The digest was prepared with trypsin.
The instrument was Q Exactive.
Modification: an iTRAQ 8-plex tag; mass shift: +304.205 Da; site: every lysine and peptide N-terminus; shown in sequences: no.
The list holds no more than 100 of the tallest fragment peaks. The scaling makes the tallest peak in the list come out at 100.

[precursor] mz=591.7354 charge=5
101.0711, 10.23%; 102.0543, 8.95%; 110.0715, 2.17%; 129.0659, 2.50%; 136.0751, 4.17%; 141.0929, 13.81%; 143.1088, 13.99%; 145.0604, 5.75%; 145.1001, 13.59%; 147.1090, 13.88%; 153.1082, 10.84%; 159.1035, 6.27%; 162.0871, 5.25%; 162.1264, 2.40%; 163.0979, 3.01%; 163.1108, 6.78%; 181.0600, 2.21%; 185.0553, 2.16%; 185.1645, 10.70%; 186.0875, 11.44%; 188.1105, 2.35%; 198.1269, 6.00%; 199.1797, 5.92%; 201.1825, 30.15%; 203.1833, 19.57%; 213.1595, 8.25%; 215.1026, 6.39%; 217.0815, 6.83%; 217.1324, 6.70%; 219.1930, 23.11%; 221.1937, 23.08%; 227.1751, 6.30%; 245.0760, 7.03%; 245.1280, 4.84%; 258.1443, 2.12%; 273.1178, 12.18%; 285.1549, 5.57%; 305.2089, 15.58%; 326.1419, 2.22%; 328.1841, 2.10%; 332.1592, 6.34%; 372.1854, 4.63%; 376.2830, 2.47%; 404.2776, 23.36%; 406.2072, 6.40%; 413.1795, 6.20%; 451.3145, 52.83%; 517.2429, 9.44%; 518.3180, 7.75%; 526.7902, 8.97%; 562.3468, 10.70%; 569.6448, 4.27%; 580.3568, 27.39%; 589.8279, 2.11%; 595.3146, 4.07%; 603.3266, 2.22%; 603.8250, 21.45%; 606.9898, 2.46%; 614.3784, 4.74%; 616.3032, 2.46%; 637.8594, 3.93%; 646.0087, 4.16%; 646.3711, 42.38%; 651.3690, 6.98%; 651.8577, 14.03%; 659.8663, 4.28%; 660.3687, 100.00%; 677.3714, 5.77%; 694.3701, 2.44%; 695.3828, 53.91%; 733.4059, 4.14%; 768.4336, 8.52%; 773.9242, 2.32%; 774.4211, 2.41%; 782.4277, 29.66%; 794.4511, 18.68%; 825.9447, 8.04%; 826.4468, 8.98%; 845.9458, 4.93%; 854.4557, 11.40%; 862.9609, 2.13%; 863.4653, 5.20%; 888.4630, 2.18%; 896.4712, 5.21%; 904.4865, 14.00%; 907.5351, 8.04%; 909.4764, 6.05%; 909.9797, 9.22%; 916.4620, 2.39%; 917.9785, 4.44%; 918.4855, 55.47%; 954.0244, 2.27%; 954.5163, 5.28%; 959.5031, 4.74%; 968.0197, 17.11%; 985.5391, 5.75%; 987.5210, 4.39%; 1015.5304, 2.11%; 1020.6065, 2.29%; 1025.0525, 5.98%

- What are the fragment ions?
  660.3687 (b9^2), 918.4855 (b14^2), 695.3828 (y3), 451.3145 (y1), 782.4277 (b11^2), 580.3568 (y2), 404.2776 (b1), 603.8250 (b8^2), 794.4511 (y4), 968.0197 (b15^2), 305.2089 (intact tag), 651.8577 (b9-NH3^2), 273.1178 (int(SGQ)), 186.0875 (int(GQ)), 854.4557 (b13^2), 185.1645 (int(VL-CO)), 562.3468 (y2-H2O), 101.0711 (imm. Q), 909.9797 (b14-H2O^2 isotope), 826.4468 (b12^2 isotope), 526.7902 (b6^2), 102.0543 (imm. E), 213.1595 (int(VL)), 825.9447 (b12^2), 907.5351 (y5), 518.3180 (b2), 245.0760 (int(DE)), 651.3690 (b9-H2O^2), 217.0815 (int(DE-CO)), 217.1324 (int(PF-CO)), 215.1026 (int(VD)), 332.1592 (int(PFS)), 227.1751 (int(LL)), 909.4764 (b14-H2O^2), 199.1797 (int(LL-CO)), 677.3714 (y3-H2O), 145.0604 (int(SG)), 285.1549 (int(GQV)), 896.4712 (b5), 845.9458 (b13-NH3^2), 245.1280 (int(PF)), 959.5031 (b15-NH3^2), 372.1854 (int(SGQV)), 136.0751 (imm. Y), 733.4059 (b4), 595.3146 (b8-NH3^2), 376.2830 (a1), 616.3032 (int(PFSGQV)), 1020.6065 (y6), 328.1841 (int(LVD))

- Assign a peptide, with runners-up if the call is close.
  1. VNTNYRPGLPFSGQVLLVDEK | 0.99